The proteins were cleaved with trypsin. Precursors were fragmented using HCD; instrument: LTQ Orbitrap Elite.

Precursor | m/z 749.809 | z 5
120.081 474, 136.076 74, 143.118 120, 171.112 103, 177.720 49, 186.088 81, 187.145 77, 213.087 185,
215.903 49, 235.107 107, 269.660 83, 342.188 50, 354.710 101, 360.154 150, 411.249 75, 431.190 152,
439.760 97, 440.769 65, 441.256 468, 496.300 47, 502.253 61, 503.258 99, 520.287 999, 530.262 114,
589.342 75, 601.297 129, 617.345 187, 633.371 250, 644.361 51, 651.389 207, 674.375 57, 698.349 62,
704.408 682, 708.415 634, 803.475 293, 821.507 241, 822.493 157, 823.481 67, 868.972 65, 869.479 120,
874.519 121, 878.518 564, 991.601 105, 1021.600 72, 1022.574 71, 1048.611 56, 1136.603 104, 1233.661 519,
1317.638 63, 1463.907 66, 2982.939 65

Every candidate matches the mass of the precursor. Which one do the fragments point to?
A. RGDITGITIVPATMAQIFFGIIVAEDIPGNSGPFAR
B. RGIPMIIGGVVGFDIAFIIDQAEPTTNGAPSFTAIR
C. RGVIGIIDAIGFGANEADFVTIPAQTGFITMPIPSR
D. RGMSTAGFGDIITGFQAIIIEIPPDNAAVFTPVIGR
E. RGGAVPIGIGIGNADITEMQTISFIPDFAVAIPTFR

The answer is E. Matched b and y ions per candidate: 0 for A, 0 for B, 0 for C, 0 for D and 22 for E.

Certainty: probable
Peak identities:
mz,ion
520.287,y4
704.408,y6
708.415,b8
878.518,b10
1233.661,y11
120.081,immonium F
441.256,b5
803.475,y7
633.371,y5
821.507,b9
651.389,b7
617.345,b14^2
213.087,int PD
431.190,int PDFA
360.154,int PDF
601.297,int PDFAVA
874.519,y8
143.118,int AV-28
530.262,int PDFAV
235.107,int SF
991.601,b11
1136.603,y10
171.112,int AV
354.710,b8^2
503.258,y4-17
439.760,b10^2
269.660,b6^2
186.088,int NA
411.249,b9^2
1021.600,y9
1048.611,b12
342.188,b4
496.300,b11^2